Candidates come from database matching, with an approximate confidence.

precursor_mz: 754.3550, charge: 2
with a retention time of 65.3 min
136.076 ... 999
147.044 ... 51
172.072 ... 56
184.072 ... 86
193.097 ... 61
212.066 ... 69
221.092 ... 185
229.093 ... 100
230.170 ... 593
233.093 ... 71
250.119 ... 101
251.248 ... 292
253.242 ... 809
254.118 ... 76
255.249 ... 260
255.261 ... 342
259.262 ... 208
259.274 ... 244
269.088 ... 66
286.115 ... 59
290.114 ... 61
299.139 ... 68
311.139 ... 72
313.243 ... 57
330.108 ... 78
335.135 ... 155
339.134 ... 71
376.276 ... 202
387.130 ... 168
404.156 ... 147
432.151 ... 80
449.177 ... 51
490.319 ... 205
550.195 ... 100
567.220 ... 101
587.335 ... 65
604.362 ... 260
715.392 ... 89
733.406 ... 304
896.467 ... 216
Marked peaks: 376.276 [y1 +K(+229.16)], 490.319 [y2 +N], 604.362 [y3 +N], 733.406 [y4 +E], 896.467 [y5 +Y], 221.092 [b2 +YG], 335.135 [b3 +N], 449.177 [b4 +N], 587.335 [y3-NH3], 715.392 [y4-H2O], 432.151 [b4-NH3], 193.097 [a2], 286.115 [internal GNN], 136.076 [imm. Y], 230.170 [cleaved tag]
Top candidate: YGNNYYENNK(+229.16)
Chance of being right: 0.99
PTMs: a TMT 6/10/11-plex tag on K10
Calculated monoisotopic mass: 1506.6942 Da
Explained intensity: 48%
Organism: Mytilus galloprovincialis
Neutral mass: 1506.695 Da
Stretches of unproven order: Y1-G2

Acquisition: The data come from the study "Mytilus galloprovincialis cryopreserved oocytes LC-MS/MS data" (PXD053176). Source organism: Mytilus galloprovincialis. Sample details: material: oocytes; multiplexed conditions: seawater control, DMSO 1.5 M, ethylene glycol 1.5 M, each cryoprotectant with flash freezing or monitored slow freezing; fraction: 2. The sample was digested using trypsin. Data acquired on LTQ Orbitrap Elite.